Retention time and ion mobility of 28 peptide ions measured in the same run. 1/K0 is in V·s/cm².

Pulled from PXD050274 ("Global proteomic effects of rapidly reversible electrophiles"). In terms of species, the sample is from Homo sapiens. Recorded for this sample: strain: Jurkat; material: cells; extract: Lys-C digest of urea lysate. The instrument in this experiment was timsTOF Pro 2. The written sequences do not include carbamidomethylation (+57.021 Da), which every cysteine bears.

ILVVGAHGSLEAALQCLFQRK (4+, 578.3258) RT 45.0 min; 1/K0 = 0.834
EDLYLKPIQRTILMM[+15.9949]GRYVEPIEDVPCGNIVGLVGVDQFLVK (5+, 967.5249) RT 52.8 min; 1/K0 = 1.146
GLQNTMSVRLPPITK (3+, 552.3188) RT 33.1 min; 1/K0 = 0.821
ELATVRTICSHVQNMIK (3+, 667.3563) RT 33.2 min; 1/K0 = 0.920
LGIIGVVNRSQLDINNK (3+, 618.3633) RT 34.0 min; 1/K0 = 0.847
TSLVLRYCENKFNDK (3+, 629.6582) RT 26.2 min; 1/K0 = 0.878
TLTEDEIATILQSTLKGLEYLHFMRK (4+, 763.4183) RT 55.5 min; 1/K0 = 0.989
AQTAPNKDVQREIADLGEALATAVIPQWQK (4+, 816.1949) RT 50.8 min; 1/K0 = 1.037
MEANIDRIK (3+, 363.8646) RT 21.4 min; 1/K0 = 0.709
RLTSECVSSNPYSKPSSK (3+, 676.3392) RT 18.6 min; 1/K0 = 0.942
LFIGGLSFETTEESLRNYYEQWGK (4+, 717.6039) RT 48.6 min; 1/K0 = 0.929
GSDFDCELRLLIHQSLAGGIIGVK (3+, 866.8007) RT 49.4 min; 1/K0 = 1.037
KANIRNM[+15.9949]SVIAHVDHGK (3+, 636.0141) RT 15.8 min; 1/K0 = 0.847
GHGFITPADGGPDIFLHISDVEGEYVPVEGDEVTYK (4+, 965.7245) RT 44.1 min; 1/K0 = 0.999
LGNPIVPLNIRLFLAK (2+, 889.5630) RT 46.1 min; 1/K0 = 1.160
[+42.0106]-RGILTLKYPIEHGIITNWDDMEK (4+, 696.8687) RT 41.9 min; 1/K0 = 0.933
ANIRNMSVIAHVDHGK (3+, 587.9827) RT 22.3 min; 1/K0 = 0.878
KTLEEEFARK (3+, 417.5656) RT 21.6 min; 1/K0 = 0.720
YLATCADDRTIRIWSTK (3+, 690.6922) RT 30.0 min; 1/K0 = 0.963
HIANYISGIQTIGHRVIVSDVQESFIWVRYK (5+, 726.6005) RT 43.8 min; 1/K0 = 0.975
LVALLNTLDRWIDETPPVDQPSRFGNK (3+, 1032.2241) RT 46.6 min; 1/K0 = 1.039
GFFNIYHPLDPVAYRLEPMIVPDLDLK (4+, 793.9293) RT 49.5 min; 1/K0 = 1.010
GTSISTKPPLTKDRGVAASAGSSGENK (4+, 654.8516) RT 19.3 min; 1/K0 = 0.881
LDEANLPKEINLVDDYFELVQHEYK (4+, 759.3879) RT 49.1 min; 1/K0 = 0.988
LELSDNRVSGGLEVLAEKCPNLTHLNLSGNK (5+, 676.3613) RT 38.2 min; 1/K0 = 0.953
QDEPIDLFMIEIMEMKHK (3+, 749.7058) RT 47.2 min; 1/K0 = 1.022
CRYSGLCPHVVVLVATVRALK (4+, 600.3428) RT 36.2 min; 1/K0 = 0.921
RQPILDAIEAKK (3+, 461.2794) RT 26.3 min; 1/K0 = 0.747